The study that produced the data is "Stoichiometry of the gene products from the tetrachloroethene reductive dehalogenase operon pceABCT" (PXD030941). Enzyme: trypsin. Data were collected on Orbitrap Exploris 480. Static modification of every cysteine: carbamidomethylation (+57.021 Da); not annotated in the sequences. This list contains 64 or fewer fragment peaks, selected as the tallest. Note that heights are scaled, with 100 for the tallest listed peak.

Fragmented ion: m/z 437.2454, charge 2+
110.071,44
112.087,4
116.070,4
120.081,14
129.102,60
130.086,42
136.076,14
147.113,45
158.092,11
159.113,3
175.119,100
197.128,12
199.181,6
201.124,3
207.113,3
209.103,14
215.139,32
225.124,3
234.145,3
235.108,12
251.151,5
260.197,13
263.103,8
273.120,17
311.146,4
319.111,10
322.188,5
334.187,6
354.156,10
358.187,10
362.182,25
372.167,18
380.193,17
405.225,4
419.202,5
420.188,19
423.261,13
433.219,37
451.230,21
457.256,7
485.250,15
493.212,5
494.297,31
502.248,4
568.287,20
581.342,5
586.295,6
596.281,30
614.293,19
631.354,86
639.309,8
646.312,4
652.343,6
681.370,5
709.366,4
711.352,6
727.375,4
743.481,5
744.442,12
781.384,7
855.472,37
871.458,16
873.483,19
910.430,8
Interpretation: ELHAYIK
ID confidence: 0.99
Mods: none; Calculated mass: 872.4756 Da; Bonds covered: 6 of 6; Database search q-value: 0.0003; Observed mass: 872.476 Da; Order not shown by the fragments: none
Marked peaks:
110.071,44 = Imm-H
112.087,4 = n/a
116.070,4 = n/a
120.081,14 = n/a
129.102,60 = y(1)-H2O
130.086,42 = y(1)-NH3
136.076,14 = Imm-Y
147.113,45 = y(1)
158.092,11 = n/a
159.113,3 = n/a
175.119,100 = n/a
197.128,12 = n/a
199.181,6 = n/a
201.124,3 = n/a
207.113,3 = int(AY-CO)
209.103,14 = int(HA)
215.139,32 = a(2)
225.124,3 = b(2)-H2O
234.145,3 = n/a
235.108,12 = int(AY)
251.151,5 = int(LH)
260.197,13 = y(2)
263.103,8 = n/a
273.120,17 = n/a
311.146,4 = n/a
319.111,10 = n/a
322.188,5 = int(LHA)
334.187,6 = n/a
354.156,10 = n/a
358.187,10 = n/a
362.182,25 = b(3)-H2O
372.167,18 = int(HAY)
380.193,17 = b(3)
405.225,4 = n/a
419.202,5 = n/a
420.188,19 = n/a
423.261,13 = y(3)
433.219,37 = b(4)-H2O
451.230,21 = b(4)
457.256,7 = n/a
485.250,15 = int(LHAY)
493.212,5 = n/a
494.297,31 = y(4)
502.248,4 = n/a
568.287,20 = n/a
581.342,5 = n/a
586.295,6 = a(5)
596.281,30 = b(5)-H2O
614.293,19 = b(5)
631.354,86 = y(5)
639.309,8 = n/a
646.312,4 = n/a
652.343,6 = n/a
681.370,5 = n/a
709.366,4 = b(6)-H2O
711.352,6 = n/a
727.375,4 = b(6)
743.481,5 = n/a
744.442,12 = y(6)
781.384,7 = n/a
855.472,37 = n/a
871.458,16 = n/a
873.483,19 = p
910.430,8 = n/a